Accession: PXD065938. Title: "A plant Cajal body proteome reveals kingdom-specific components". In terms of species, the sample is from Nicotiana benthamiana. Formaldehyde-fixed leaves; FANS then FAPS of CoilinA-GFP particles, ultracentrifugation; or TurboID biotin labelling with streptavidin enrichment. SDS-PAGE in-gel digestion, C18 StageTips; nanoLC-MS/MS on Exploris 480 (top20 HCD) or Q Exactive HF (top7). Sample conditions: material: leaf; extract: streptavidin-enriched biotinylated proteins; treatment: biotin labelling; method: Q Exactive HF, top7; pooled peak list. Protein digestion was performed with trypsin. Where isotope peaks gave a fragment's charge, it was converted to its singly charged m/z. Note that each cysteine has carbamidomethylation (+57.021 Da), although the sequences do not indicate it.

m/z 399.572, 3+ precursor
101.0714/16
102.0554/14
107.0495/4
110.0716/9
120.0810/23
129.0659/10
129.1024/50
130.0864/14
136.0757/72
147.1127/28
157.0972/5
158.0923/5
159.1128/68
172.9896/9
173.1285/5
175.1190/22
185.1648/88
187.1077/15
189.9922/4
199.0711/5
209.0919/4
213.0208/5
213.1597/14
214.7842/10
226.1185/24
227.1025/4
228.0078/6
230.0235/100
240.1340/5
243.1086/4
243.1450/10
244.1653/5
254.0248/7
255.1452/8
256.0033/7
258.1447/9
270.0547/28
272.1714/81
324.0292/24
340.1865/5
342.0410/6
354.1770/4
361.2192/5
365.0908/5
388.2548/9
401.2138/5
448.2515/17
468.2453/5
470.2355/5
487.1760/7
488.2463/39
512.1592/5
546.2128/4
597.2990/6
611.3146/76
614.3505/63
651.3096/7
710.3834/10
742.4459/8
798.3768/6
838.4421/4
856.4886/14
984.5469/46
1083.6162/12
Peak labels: 185.1648 a2; 614.3505 y5; 129.1024 y1-H2O; 984.5469 y9; 147.1127 y1; 101.0714 imm. Q; 856.4886 y7; 213.1597 b2; 130.0864 y1-NH3; 102.0554 imm. E; 1083.6162 y10; 258.1447 y2-NH3; 388.2548 y3; 742.4459 y6; 340.1865 PEL internal; 468.2453 PELQ internal; 243.1086 GAN internal
Hits:
* LVGANKPELQK - secure, 99%
Molecular formula: C53H93N15O16 | Share of listed intensity explained: 33% | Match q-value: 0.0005